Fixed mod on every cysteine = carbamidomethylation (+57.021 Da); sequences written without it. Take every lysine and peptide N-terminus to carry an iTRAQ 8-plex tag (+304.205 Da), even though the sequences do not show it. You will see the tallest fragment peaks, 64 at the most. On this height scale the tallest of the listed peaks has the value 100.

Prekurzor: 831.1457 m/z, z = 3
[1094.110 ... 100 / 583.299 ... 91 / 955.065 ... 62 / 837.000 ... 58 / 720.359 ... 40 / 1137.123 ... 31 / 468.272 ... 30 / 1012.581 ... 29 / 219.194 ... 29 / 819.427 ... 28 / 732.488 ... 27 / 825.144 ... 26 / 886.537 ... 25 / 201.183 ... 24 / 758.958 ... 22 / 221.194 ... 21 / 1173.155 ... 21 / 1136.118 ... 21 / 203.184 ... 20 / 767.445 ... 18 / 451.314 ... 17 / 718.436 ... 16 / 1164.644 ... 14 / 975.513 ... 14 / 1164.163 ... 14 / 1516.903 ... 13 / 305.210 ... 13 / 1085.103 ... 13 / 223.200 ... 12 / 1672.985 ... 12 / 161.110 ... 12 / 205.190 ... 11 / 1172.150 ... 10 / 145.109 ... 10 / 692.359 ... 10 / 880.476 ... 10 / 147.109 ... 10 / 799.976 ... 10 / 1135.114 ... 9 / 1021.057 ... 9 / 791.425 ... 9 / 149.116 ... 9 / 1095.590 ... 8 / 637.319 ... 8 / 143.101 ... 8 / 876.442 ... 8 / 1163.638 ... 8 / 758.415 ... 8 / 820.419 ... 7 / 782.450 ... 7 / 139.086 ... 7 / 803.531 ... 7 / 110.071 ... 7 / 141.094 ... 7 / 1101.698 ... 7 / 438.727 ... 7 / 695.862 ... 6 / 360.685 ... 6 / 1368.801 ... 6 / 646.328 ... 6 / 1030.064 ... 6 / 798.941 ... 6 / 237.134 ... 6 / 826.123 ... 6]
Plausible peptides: {"YDHVGVGTGTVVNRPAIK": "99%"}
Modified residues: only the fixed ones | Molecular formula: C97[13C]14H183N31[15N]2O31 | Theoretical neutral mass: 2490.4168 Da | Bonds covered: 10 of 17 | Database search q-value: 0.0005 | Residues the ladder does not order: G7-T10, V12-R14, P15-I17
Labelled peaks: b_2 (583.299), y_16++ (955.065), y_14++ (837.000), b_3 (720.359), b_1 (468.272), y_17++ (1012.581), b_4 (819.427), y_4 (732.488), precursor-H2O+++ (825.144), y_15++ (886.537), y_12++ (758.958), y_1 (451.314), b_6 (975.513), y_12 (1516.903), whole tag (305.210), y_14 (1672.985), a_3 (692.359), b_14++ (880.476), y_13-NH3++ (799.976), b_17++ (1021.057), b_10-H2O++ (637.319), b_5 (876.442), imm H (110.071), y_7 (1101.698), b_5++ (438.727), b_11++ (695.862), b_3++ (360.685), b_10++ (646.328), HV internal (237.134)

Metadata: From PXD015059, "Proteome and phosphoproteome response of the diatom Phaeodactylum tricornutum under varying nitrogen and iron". The sample was prepared from Phaeodactylum tricornutum. The sample: material: cells. Digestion: trypsin. The spectra were recorded on LTQ Orbitrap Velos.